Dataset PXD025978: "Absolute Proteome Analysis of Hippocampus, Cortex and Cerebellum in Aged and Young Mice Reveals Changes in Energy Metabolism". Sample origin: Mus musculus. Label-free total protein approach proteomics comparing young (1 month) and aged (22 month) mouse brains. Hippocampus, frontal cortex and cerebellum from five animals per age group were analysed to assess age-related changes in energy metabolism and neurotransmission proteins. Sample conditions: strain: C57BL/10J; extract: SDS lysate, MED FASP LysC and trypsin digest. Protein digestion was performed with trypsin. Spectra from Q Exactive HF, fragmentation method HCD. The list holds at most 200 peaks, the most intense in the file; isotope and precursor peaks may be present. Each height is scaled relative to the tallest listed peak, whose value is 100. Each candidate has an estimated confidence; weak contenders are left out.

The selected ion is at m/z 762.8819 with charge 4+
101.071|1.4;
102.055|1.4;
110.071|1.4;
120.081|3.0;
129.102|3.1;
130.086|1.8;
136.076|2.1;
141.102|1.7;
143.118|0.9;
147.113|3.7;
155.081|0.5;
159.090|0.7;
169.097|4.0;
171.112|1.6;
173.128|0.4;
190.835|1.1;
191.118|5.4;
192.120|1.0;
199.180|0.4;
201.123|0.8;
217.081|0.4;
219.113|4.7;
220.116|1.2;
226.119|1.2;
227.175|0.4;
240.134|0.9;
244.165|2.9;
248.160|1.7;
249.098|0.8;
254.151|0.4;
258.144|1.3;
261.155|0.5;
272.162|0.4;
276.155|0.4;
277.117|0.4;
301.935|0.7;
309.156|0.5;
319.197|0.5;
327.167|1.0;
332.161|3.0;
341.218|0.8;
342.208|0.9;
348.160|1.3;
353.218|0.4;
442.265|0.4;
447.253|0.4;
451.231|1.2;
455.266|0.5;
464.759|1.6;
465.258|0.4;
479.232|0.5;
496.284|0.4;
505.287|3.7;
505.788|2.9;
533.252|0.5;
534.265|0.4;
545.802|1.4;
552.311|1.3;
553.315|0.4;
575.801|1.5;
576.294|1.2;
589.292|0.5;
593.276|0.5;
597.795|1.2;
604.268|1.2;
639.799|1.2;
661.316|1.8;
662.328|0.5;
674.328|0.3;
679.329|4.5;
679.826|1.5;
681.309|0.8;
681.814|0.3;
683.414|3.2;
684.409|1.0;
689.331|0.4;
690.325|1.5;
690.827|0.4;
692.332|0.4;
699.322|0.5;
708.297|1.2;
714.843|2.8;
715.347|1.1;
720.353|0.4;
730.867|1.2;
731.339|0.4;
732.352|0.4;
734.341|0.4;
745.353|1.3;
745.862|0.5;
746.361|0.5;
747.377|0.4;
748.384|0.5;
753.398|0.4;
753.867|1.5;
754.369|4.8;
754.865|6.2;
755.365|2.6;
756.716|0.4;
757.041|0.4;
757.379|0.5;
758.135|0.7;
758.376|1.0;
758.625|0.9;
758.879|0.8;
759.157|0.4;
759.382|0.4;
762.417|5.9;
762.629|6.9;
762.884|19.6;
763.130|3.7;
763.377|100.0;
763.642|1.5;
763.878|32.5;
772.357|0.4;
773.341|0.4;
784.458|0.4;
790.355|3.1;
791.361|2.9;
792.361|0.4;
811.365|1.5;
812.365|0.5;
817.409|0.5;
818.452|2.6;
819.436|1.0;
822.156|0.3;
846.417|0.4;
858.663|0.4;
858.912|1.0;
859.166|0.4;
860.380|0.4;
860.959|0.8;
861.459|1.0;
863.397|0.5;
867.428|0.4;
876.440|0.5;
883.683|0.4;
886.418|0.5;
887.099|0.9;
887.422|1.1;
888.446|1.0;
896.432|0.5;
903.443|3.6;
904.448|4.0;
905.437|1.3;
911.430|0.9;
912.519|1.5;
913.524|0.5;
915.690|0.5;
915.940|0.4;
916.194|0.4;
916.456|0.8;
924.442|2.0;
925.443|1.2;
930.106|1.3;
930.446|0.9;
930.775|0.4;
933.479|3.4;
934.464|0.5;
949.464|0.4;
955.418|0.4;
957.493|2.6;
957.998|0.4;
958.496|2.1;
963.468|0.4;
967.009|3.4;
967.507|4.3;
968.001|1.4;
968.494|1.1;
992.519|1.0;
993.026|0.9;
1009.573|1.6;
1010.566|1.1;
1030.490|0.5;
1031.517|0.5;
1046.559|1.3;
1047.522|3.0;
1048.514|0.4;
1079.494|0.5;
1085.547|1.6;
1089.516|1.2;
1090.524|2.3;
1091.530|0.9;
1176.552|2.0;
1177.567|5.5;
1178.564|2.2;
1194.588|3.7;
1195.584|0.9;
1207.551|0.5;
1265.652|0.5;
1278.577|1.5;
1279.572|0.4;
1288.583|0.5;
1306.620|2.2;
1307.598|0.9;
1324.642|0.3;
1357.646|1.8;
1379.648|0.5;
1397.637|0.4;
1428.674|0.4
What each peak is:
* 147.113 = y1 +K
* 244.165 = y2 +P
* 683.414 = y6
* 342.208 = y6++
* 784.458 = y7 +T
* 912.519 = y9 +GA
* 1009.573 = y10 +P
* 505.287 = y10++
* 860.959 = y16++
* 967.009 = y18++ +PD
* 720.353 = y27++++
* 171.112 = b2 +VA
* 258.144 = b3 +S
* 442.265 = b5 +LA
* 674.328 = b7 +CE
* 731.339 = b8 +G
* 860.380 = b9 +E
* 129.102 = y1-H2O
* 130.086 = y1-NH3
* 496.284 = y10-H2O++
* 240.134 = b3-H2O
* 353.218 = b4-H2O
* 955.418 = b18-NH3++
* 143.118 = a2
* 758.376 = p-H2O++++
* 758.625 = p-NH3++++
* 762.884 = p++++
* 101.071 = Q immonium
* 102.055 = E immonium
* 505.788 = y10++ isotope
* 758.879 = p-NH3++++ isotope
* 763.130 = p++++ isotope
* 861.459 = y16++ isotope
* 913.524 = y9 isotope
* 967.507 = y18++ isotope
* 968.001 = y18++ 2nd isotope
* 968.494 = y18++ 3rd isotope
Putative IDs:
1) VASLACEGEQQPDTRPEDLPGATPQTLPK | probable, 90%
PTMs: none
Mass error: +3.8 ppm
Protein match: Protein piccolo (Pclo, Q9QYX7)
Measured neutral mass: 3047.498 Da
Probable second peptide in the scan: AFESWLEQEQEK, 2+, precursor 762.35. Ions: b2 219.113, y2 276.155, y5 661.316, y6 790.355, b7 863.397, y7 903.443, y8 1089.516, y9 1176.552